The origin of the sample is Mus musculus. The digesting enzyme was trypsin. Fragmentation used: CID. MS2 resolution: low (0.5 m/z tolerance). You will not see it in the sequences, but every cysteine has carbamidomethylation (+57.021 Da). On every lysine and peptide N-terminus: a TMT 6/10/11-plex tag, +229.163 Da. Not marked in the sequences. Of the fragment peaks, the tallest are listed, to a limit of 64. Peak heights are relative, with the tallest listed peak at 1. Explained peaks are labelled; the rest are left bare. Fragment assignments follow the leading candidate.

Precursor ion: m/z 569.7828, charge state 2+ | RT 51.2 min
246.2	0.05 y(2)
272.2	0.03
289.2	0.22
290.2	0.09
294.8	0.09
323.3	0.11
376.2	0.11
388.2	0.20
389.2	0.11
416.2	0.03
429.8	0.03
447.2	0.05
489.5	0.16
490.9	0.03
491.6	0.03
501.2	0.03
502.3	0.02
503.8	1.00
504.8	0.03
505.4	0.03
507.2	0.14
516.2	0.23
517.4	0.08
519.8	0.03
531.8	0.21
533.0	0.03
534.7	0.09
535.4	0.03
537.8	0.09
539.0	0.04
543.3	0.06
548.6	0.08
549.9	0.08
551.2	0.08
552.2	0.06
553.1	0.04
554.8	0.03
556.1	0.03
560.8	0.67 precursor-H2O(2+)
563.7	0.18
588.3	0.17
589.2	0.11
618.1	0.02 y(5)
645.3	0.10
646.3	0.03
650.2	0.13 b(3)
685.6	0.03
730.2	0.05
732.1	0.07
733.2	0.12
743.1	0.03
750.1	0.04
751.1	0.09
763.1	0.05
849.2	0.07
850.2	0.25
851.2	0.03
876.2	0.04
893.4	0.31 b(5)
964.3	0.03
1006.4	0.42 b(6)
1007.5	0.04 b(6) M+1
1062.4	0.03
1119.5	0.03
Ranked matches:
#1 QYEDQLN, high, 85%
Molecular formula: C46[13C]4H76N11[15N]O18
Cleavages seen: 4 of 6
Protein: Ryanodine receptor 2 (Ryr2, E9Q401)
Protein positions: 4960-4966
Measured neutral mass: 1137.551 Da
Order not fixed by the main ion series: Q1-Y2, D4-Q5